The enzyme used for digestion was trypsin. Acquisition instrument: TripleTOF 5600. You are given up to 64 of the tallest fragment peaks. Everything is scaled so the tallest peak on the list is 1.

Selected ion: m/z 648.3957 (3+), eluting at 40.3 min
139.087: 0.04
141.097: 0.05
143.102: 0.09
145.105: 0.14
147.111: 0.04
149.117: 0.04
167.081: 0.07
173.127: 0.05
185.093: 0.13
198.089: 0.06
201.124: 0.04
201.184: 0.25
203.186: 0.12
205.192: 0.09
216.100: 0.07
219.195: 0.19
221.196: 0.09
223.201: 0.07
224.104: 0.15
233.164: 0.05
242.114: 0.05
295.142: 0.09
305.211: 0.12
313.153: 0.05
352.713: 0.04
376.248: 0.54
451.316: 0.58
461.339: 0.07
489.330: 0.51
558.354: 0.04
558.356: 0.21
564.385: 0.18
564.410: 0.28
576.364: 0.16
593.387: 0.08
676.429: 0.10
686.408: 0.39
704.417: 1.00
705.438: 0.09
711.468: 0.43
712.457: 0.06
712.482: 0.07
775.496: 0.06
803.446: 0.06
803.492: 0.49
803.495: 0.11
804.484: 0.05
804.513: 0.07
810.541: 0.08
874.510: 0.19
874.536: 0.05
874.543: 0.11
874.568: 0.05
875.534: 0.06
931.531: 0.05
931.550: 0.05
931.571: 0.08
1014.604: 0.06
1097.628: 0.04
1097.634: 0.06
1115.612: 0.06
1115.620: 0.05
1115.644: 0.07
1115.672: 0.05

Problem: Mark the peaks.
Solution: 704.417 (b4+); 451.316 (y1+); 376.248 (b1+); 489.330 (b2+); 803.492 (b5+); 711.468 (y3+); 686.408 (b4-H2O+); 564.410 (y2+); 558.356 (b3-H2O+); 576.364 (b3+); 305.211 (whole tag); 676.429 (a4+); 810.541 (y4+); 1115.644 (b9-H2O+); 461.339 (a2+); 1014.604 (b8-H2O+); 775.496 (a5+); 874.536 (b6+); 931.550 (b7+); 173.127 (internal-LS-CO); 201.124 (internal-LS)

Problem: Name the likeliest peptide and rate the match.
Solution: [iTRAQ8plex]-ALSQVAGTTVFLK[iTRAQ8plex], probability 99%

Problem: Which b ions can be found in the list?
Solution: b1, b2, b3, b4, b5, b6 and b7.